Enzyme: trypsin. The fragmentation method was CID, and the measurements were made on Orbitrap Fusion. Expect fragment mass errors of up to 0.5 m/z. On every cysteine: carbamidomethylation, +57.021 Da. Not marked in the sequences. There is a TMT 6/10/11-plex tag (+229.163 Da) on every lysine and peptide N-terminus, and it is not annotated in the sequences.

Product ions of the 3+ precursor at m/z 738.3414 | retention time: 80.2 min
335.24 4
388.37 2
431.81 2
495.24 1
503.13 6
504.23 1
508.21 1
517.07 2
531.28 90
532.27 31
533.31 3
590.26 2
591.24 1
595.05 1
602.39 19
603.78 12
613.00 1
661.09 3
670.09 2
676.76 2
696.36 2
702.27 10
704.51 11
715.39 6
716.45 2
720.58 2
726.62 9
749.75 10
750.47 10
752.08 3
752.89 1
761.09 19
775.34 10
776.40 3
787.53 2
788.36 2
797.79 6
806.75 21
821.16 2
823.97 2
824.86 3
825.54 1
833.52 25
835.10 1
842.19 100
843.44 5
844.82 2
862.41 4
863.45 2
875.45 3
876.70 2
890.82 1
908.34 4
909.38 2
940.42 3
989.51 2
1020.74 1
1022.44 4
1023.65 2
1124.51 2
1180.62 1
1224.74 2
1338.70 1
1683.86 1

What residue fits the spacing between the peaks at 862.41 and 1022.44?
The difference is 160.03, which corresponds to cysteine (C) with carbamidomethylation, residue mass 160.03.

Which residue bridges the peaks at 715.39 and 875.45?
With a residue mass of 160.03, cysteine (C) with carbamidomethylation matches the gap of 160.06.

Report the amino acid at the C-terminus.
Arginine, R.

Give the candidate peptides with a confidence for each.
{"CISNASCTTNCLAPVCR": "very strong, 99%"}

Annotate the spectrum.
335.24: y2
388.37: b5++
531.28: y4
532.27: y4 M+1
602.39: y5
603.78: b9-H2O++
661.09: b10-H2O++
704.51: b4
715.39: y6
716.45: y6 M+1
749.75: b11++
775.34: b5
776.40: b5 M+1
806.75: b12++
842.19: b13++
862.41: b6
863.45: b6 M+1
875.45: y7
940.42: b15++
989.51: y8
1022.44: b7

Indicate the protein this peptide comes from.
Glyceraldehyde-3-phosphate dehydrogenase (GAPDH3, A0SNX1), residues 161 to 177.

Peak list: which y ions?
y2, y4, y5, y6, y7 and y8.

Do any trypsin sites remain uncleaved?
Missed cleavages: none.